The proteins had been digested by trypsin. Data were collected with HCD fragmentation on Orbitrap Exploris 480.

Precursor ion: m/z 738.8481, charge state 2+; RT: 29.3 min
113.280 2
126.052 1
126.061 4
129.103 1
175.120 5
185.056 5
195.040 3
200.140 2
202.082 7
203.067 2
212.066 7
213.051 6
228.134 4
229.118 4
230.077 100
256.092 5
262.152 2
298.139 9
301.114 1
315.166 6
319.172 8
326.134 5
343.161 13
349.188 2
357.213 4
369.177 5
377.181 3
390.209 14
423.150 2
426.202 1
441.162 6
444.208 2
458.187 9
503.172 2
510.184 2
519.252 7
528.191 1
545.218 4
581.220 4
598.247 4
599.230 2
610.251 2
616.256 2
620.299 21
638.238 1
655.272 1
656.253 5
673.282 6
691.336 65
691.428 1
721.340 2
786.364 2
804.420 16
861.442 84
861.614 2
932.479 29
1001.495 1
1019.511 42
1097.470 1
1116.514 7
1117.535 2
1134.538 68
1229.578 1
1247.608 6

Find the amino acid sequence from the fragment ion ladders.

In neutral form, the 2+ precursor at m/z 738.8481 has a mass of 1475.682 Da.

Series: y; read from: C-terminus; start: water plus a proton (19.018):
y1 175.120: +156.102 = R
y2 262.152: +87.032 = S
y3 319.172: +57.020 = G
y4 390.209: +71.037 = A
y5 519.252: +129.043 = E
y6 620.299: +101.047 = T
y7 691.336: +71.037 = A
y8 804.420: +113.084 = L/I
y9 861.442: +57.022 = G
y10 932.479: +71.037 = A
y11 1019.511: +87.032 = S
y12 1134.538: +115.027 = D
Intact peptide (MH+) less the final y ion: 342.15 = a gap, not read here

Stepping through the b ions from the N-terminus, beginning from a proton (1.007):
b2 230.077: +229.070 = possibly D + N
b3 343.161: +113.084 = L/I
b4 458.187: +115.026 = D
b5 545.218: +87.031 = S
b6 616.256: +71.038 = A
b7 673.282: +57.026 = G
b8 786.364: +113.082 = L/I

That gives [229.070]LDSAGLATEAGSR; these steps do not settle the rest. Leu and Ile weigh the same, so both are written L.

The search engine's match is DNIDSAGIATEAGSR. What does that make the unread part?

- DN: calculated 229.070, observed 229.070
Whole peptide: calculated 1475.685 Da, measured 1475.682.

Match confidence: high, 99%
Fragment assignments: y1+ = 175.120 | y2+ = 262.152 | y3+ = 319.172 | y4+ = 390.209 | y5+ = 519.252 | y6+ = 620.299 | y7+ = 691.336 | y8+ = 804.420 | y9+ = 861.442 | y10+ = 932.479 | y11+ = 1019.511 | y12+ = 1134.538 | b2+ = 230.077 | b3+ = 343.161 | b4+ = 458.187 | b5+ = 545.218 | b6+ = 616.256 | b7+ = 673.282 | b8+ = 786.364 | y11-H2O+ = 1001.495 | b2-H2O+ = 212.066 | b2-NH3+ = 213.051 | b3-NH3+ = 326.134 | b4-NH3+ = 441.162 | b5-NH3+ = 528.191 | b6-H2O+ = 598.247 | b6-NH3+ = 599.230 | b7-H2O+ = 655.272 | b7-NH3+ = 656.253 | a2+ = 202.082 | a3+ = 315.166 | int(DS-H2O) = 185.056 | int(NI-CO) = 200.140 | int(DS) = 203.067 | int(NI) = 228.134 | int(ID) = 229.118